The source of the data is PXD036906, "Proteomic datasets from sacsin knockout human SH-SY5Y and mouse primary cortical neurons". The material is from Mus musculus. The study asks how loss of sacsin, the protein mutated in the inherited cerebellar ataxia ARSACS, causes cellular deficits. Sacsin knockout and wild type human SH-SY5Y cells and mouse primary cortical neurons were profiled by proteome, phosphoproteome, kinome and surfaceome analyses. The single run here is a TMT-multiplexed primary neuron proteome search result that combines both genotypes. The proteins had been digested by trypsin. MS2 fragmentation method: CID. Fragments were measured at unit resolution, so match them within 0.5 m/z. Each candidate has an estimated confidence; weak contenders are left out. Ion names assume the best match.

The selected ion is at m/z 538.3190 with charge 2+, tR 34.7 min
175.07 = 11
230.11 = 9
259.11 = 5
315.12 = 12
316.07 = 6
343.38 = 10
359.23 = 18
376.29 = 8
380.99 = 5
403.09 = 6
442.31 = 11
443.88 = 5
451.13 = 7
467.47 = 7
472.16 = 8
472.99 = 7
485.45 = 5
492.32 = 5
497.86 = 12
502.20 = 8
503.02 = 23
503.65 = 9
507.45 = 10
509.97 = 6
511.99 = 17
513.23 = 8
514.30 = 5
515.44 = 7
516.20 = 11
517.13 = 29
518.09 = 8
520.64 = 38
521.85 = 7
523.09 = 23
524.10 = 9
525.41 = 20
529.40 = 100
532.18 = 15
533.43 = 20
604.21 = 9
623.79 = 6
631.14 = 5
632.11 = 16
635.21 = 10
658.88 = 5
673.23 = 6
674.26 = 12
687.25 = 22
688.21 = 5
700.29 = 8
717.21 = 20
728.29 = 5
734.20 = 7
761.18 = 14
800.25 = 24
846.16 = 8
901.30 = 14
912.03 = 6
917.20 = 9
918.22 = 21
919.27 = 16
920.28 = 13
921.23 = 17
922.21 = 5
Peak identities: 175.07 y1 +R, 604.21 y6, 717.21 y7 +I, 472.16 b2 +(tmt)-EI, 687.25 b5 +GSA, 800.25 b6 +L, 901.30 b7 +T, 259.11 y2-NH3, 700.29 y7-NH3, 359.23 b1 or y7++, 529.40 p-H2O++, 688.21 b5 iso1
Proposed peptide: (tmt)-EIGSALTR [95%]
Modified residues: a TMT 6/10/11-plex tag on the N-terminus | Elemental formula: C43[13C]4H83N12[15N]O15 | Calculated monoisotopic mass: 1074.6236 Da | Explained intensity: 30% | From protein: Protein MTSS 1 (Mtss1, Q8R1S4) | Species: Mus musculus | Observed mass: 1074.623 Da